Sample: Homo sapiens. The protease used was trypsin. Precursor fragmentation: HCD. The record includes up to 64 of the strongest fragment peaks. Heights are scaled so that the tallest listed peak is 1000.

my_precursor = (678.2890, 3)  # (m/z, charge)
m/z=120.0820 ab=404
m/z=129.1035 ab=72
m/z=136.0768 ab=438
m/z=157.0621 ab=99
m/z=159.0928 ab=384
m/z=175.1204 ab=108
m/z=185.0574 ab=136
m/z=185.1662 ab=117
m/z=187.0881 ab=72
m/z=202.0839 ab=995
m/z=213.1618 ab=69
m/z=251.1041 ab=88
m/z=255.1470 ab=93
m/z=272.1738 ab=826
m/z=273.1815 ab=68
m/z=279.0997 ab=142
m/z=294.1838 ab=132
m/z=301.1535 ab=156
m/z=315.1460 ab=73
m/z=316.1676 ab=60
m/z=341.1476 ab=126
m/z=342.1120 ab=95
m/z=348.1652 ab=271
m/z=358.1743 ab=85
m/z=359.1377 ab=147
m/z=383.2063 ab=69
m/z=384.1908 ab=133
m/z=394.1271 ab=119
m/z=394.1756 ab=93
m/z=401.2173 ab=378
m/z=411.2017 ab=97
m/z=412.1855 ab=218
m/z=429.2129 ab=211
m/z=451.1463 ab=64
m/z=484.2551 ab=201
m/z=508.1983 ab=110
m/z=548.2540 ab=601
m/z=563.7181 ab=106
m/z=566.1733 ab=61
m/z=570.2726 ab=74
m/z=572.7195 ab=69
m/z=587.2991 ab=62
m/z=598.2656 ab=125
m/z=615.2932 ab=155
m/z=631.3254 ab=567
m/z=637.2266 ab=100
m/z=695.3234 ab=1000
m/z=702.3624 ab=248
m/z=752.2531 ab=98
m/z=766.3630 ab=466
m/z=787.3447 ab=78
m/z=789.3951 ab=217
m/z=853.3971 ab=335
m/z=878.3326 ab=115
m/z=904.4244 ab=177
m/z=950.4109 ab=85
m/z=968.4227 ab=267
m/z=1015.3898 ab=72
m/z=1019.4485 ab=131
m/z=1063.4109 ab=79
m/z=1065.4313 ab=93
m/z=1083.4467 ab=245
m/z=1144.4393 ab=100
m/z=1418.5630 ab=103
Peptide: SNVGAWGDYDDSAFM[Oxidation]EPR
Match probability: 99%
Runners-up: n/a
Error: +9.0 ppm
Protein match: POTE ankyrin domain family member C (POTEC, B2RU33)
Position in protein: 115-132
Species: Homo sapiens
Measured neutral mass: 2031.845 Da
Ion assignments: imm(F) (120.08) | imm(Y) (136.08) | imm(W) (159.09) | y1 (175.12) | b2-NH3 (185.06) | b2 (202.08) | internal DY-CO (251.10) | y2-NH3 (255.15) | y2 (272.17) | internal DY (279.10) | b3 (301.15) | internal GAW (315.15) | y5-CH4SO 2+ (316.17) | b4-NH3 (341.15) | y5 2+ (348.17) | b4 (358.17) | internal WGD (359.14) | y3-H2O (383.21) | y3-NH3 (384.19) | internal DYD (394.13) | y3 (401.22) | b5-H2O (411.20) | b5-NH3 (412.19) | b5 (429.21) | internal GDYD (451.15) | y4-CH4SO (484.26) | y4 (548.25) | a6 (587.30) | b6-NH3 (598.27) | b6 (615.29) | y5-CH4SO (631.33) | y5 (695.32) | y6-CH4SO (702.36) | y6 (766.36) | b8 (787.34) | y7-CH4SO (789.40) | y7 (853.40) | y8-CH4SO (904.42) | b9 (950.41) | y8 (968.42) | y9-CH4SO (1019.45) | b10 (1065.43) | y9 (1083.45) | y12 (1418.56)